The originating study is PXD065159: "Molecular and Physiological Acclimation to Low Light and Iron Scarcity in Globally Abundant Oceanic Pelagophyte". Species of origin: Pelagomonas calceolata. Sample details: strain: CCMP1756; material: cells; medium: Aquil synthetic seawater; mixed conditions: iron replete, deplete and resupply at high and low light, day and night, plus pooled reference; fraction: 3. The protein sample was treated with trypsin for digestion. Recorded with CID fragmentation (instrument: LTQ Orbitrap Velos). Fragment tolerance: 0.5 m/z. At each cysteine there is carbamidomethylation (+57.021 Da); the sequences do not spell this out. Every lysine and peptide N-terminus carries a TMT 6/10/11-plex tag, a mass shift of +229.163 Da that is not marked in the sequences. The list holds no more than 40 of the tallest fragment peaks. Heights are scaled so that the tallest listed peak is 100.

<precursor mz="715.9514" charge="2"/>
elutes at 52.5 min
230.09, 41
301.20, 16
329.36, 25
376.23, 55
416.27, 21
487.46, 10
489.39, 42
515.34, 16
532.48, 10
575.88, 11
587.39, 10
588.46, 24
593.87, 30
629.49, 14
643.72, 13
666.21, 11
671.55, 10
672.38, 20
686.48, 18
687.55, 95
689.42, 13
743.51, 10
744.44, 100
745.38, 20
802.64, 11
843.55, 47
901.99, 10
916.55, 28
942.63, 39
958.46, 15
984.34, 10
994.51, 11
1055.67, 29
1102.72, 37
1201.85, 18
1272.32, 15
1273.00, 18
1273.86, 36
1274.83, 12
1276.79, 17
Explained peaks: b5 at 744.44 | y4 at 687.55 | y1 at 376.23 | b6 at 843.55 | y2 at 489.39 | b7 at 942.63 | y8 at 1102.72 | b8 at 1055.67 | y6 at 916.55 | b1 at 329.36 | y3 at 588.46 | b2 at 416.27 | b5 M+1 at 745.38 | a1 at 301.20 | b3 at 515.34 | b4 at 629.49 | y5 at 802.64 | a3 at 487.46
Best match: VSVNDVVIK
Conf.: 99%
Mods: only the fixed ones | Elemental formula: C59[13C]8H117N13[15N]2O18 | Monoisotopic mass: 1429.8910 Da | Mass error: -1.9 ppm | Share of listed intensity explained: 64% | Bonds covered: 8 of 8 | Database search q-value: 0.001 | Source protein: Dihydrolipoamide acetyltransferase component of pyruvate dehydrogenase complex (PECAL_1P25950, A0A8J2SEJ5) | Protein positions: 260-268 | Neutral mass: 1429.888 Da